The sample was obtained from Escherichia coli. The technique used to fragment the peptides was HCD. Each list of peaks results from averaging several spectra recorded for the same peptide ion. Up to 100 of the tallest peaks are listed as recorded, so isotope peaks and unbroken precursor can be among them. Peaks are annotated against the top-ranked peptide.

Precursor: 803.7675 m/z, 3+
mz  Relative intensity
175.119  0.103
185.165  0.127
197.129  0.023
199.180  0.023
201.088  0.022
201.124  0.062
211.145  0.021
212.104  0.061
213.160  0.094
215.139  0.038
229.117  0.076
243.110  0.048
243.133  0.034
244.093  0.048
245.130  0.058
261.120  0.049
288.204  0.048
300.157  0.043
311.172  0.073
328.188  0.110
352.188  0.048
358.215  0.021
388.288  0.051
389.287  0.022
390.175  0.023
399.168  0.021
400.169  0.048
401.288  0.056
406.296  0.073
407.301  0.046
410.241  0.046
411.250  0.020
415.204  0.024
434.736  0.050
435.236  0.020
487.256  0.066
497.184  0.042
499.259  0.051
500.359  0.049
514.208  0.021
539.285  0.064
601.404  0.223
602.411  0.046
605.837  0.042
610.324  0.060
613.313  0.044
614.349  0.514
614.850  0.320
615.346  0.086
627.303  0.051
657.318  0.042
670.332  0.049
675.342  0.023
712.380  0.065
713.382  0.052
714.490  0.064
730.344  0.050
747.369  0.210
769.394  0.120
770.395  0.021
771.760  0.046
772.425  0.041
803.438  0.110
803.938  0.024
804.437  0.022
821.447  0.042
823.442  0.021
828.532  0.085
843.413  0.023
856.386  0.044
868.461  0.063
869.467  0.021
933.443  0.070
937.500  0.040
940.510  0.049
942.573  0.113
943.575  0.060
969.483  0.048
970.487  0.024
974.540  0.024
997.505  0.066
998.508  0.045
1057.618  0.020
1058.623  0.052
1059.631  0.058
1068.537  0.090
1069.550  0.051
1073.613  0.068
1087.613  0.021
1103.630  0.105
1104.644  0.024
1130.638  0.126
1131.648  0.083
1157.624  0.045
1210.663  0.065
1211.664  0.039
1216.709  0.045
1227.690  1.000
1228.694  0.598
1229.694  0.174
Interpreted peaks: 175.119 = y1 +R; 288.204 = y2 +L; 401.288 = y3 +I; 500.359 = y4 +V; 601.404 = y5 +T; 714.490 = y6 +I; 828.532 = y7 +N; 942.573 = y8 +N; 1073.613 = y9 +M; 1130.638 = y10 +G; 1227.690 = y11 +P; 614.349 = y11^2; 213.160 = b2 +LV; 328.188 = b3 +D; 1210.663 = y11-NH3; 605.837 = y11-NH3^2; 185.165 = a2; 197.129 = int. IT-H2O; 201.088 = int. EA; 201.124 = int. TV; 211.145 = int. IP; 215.139 = int. IT; 229.117 = int. VE; 300.157 = int. VEA; 400.169 = int. PGMN; 514.208 = int. PGMNN; 602.411 = y5 M+1; 614.850 = y11^2 M+1; 615.346 = y11^2 M+2; 943.575 = y8 M+1; 1131.648 = y10 M+1; 1211.664 = y11-NH3 M+1; 1228.694 = y11 M+1; 1229.694 = y11 M+2
What it could be:
1) LVDMPN[Deamidated]VVEAIPGMNNITVILR (99%)
PTMs: deamidation on N6 | Share of listed intensity explained: 59% | Backbone bonds with an ion: 13 of 21 | Source protein: 5-oxoprolinase subunit B (pxpB, P0AAV4) | Order not shown by the fragments: L1-V2, M4-I11